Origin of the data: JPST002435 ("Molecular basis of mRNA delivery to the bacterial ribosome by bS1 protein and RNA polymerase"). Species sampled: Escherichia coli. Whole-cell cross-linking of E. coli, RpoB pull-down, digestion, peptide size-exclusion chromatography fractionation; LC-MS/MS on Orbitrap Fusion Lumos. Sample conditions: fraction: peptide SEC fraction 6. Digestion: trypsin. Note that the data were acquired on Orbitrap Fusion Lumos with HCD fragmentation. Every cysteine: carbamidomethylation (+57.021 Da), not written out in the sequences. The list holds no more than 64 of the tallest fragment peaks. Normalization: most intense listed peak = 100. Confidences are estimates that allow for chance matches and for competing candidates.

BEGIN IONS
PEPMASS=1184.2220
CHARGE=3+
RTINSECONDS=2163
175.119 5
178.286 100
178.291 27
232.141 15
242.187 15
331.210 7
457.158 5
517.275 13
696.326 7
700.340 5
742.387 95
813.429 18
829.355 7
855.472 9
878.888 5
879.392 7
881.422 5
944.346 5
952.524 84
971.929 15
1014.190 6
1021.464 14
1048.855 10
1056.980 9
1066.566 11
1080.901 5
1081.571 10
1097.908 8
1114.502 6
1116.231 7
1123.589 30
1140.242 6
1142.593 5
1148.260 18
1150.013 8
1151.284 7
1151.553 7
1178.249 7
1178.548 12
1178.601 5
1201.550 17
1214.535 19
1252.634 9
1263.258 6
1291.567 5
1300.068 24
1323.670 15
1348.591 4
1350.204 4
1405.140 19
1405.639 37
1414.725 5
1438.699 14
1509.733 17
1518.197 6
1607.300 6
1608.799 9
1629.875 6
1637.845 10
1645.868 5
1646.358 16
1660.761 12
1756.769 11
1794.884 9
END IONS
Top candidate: IIHTQGYPMCPDDEVWVADAEGNPLPQGEVGR
ID confidence: confident
PTMs: only the fixed ones
Elemental formula: C154H232N42O51S2
Calculated mass: 3549.6293 Da
Explained intensity: 63%
Bond coverage: 18 of 31
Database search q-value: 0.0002
Taxon: Escherichia coli
Neutral mass: 3549.644 Da
Order not fixed by the main ion series: I1-Y7, P8-C10, P11-E14, P26-Q27, G28-E29
What each peak is: 742.387 (y7), 952.524 (y9), 1405.639 (b25(2+) 13C), 1123.589 (y11), 1300.068 (b23(2+)), 1214.535 (b21(2+)), 1405.140 (b25(2+)), 813.429 (b7), 1509.733 (y15), 1201.550 (b10), 232.141 (y2), 971.929 (b16(2+)), 1323.670 (y13), 1021.464 (b17(2+)), 1438.699 (y14), 517.275 (y5), 1178.548 (precursor-17(3+)), 1756.769 (b15), 1066.566 (y10), 1056.980 (b18(2+)), 855.472 (y8), 1794.884 (y17), 1252.634 (y12), 1608.799 (y16), 1150.013 (b20(2+)), 829.355 (b14(2+)), 879.392 (b15(2+) 13C), 331.210 (y3), 1114.502 (b19(2+)), 175.119 (y1), 457.158 (int(PDDE)), 878.888 (b15(2+)), 1348.591 (b24(2+))